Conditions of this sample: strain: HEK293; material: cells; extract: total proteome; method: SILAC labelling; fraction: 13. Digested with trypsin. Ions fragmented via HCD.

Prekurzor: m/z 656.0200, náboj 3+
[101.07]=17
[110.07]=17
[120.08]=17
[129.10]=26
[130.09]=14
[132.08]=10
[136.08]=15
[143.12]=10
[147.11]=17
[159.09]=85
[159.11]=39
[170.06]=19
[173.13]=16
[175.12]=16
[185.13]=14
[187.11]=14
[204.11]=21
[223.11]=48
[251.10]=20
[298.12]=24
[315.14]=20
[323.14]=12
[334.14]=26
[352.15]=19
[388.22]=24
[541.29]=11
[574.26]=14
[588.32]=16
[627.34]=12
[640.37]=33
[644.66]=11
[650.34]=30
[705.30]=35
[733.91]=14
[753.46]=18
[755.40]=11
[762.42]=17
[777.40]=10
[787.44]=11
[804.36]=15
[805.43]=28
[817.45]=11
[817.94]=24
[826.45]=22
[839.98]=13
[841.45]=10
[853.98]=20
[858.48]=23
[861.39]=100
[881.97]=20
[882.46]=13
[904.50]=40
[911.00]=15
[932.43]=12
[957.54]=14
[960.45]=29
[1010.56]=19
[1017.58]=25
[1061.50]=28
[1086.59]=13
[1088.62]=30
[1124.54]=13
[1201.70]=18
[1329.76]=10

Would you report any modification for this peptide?
Nope.

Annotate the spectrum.
147.11 -> y1 +K, 388.22 -> y4 +PGS, 805.43 -> y7 +NRF, 904.50 -> y8 +V, 1017.58 -> y9 +I, 1088.62 -> y10 +A, 1201.70 -> y11 +L, 1329.76 -> y12 +Q, 733.91 -> y13^2+ +H, 762.42 -> y14^2+ +G, 826.45 -> y15^2+ +Q, 315.14 -> b2 +WQ, 129.10 -> y1-H2O, 130.09 -> y1-NH3, 817.45 -> y15-H2O^2+, 817.94 -> y15-NH3^2+, 881.97 -> y16-NH3^2+, 298.12 -> b2-NH3, 932.43 -> b8-NH3, 650.34 -> p-NH3^3+, 185.13 -> internal LA, 323.14 -> internal QGH, 101.07 -> imm(Q), 110.07 -> imm(H), 120.08 -> imm(F), 159.09 -> imm(W)

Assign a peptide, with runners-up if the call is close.
#1 WQQGHQLAIVNRFPGSK, 0.90
Probable second peptide in the scan: SYTVGVMMMHR, 2+, precursor 656.30. Ions: 175.12 -> y1, 251.10 -> b2, 352.15 -> b3, 574.26 -> y4, 705.30 -> y5, 804.36 -> y6, 861.39 -> y7, 960.45 -> y8, 1061.50 -> y9